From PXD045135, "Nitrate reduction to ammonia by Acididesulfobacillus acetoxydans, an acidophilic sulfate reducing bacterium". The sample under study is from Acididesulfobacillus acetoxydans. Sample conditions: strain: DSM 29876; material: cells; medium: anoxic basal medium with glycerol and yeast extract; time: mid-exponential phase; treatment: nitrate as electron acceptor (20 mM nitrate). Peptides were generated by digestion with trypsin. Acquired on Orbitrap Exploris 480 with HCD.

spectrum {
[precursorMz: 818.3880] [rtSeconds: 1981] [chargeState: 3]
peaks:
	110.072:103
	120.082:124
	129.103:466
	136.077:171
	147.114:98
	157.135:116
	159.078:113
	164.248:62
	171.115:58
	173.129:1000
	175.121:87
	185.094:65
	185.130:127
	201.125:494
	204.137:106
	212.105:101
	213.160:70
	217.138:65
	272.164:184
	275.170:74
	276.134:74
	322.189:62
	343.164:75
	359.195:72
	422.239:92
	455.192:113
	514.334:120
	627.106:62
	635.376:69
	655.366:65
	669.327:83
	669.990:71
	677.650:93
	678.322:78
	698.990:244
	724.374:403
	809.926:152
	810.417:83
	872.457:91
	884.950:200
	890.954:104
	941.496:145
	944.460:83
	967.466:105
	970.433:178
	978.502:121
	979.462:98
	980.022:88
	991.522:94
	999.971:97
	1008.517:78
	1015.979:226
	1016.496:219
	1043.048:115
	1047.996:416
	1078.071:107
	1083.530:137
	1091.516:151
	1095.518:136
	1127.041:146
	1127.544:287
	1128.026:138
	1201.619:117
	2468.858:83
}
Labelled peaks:
- imm F, 120.082
- y1-H2O, 129.103
- imm Y, 136.077
- y1, 147.114
- a2, 173.129
- b2, 201.125
- y2, 204.137
- b3, 272.164
- y3, 275.170
- int FAG, 276.134
- b4, 359.195
- y4, 422.239
- y19^2, 1047.996
- y10, 1083.530
- y20^2, 1091.516
- y21^2, 1127.041
- y21^2 13C, 1127.544
Peptide: SIASPGESYFSMIKGM(+15.99)DDVFAGK
Reliability: 0.90
Mods: oxidation on M16 | Molecular formula: C108H165N25O36S2 | Error: +5.3 ppm | Intensity explained: 43% | Backbone bonds with an ion: 8 of 22 | Protein match: Heme-binding protein A (DEACI_2838, A0A8S0Y3K4) | Residues: 145-167 | Measured neutral mass: 2452.142 Da